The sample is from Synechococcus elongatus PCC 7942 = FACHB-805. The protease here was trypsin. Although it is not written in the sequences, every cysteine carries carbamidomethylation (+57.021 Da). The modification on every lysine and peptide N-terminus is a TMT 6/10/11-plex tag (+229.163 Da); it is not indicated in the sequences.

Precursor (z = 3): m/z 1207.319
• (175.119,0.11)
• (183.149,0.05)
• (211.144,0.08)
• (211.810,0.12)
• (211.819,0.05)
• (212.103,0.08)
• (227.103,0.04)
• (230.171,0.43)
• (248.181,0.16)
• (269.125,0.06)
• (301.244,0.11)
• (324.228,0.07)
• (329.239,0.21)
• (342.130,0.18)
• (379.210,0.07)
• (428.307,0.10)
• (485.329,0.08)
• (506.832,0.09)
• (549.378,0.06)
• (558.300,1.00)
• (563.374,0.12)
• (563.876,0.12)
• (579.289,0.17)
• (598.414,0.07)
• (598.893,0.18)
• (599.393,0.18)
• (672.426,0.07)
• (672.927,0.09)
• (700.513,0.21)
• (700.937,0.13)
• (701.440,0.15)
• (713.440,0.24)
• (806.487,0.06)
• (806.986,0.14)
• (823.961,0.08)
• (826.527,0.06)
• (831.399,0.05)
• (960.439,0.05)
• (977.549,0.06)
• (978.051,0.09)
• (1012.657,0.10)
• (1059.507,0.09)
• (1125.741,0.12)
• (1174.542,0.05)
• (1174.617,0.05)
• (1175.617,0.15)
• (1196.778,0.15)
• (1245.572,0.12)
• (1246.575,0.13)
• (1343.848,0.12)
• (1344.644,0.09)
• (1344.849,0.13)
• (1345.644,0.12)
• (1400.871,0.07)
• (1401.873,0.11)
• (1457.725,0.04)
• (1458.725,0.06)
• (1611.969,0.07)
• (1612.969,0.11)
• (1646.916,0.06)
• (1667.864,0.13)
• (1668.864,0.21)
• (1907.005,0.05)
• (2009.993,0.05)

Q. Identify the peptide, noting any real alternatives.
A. LKPGSAIAFGPNPEDPLLVADVEASDPATGGR
Reliability: 99%
Competing matches: nothing close

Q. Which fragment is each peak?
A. y1+ = 175.119; y6+ = 558.300; y9+ = 831.399; y10+ = 960.439; y11+ = 1059.507; y12+ = 1174.542; y13+ = 1245.572; y14+ = 1344.644; y15+ = 1457.725; y17+ = 1667.864; b2+ = 700.513; b6+ = 1012.657; b6++ = 506.832; b7+ = 1125.741; b7++ = 563.374; b8+ = 1196.778; b8++ = 598.893; b9+ = 1343.848; b9++ = 672.426; b10+ = 1400.871; b10++ = 700.937; b12+ = 1611.969; b12++ = 806.487; int PL-CO = 183.149; int PL = 211.144; int PN = 212.103; int PE = 227.103; int GPN = 269.125; int PLL = 324.228; int PED = 342.130; tag ion = 230.171; b7++ iso1 = 563.876; b8++ iso1 = 599.393; b9++ iso1 = 672.927; b10++ iso1 = 701.440; y13+ iso1 = 1246.575; b9+ iso1 = 1344.849; y14+ iso1 = 1345.644; b10+ iso1 = 1401.873; y15+ iso1 = 1458.725; b12+ iso1 = 1612.969; y17+ iso1 = 1668.864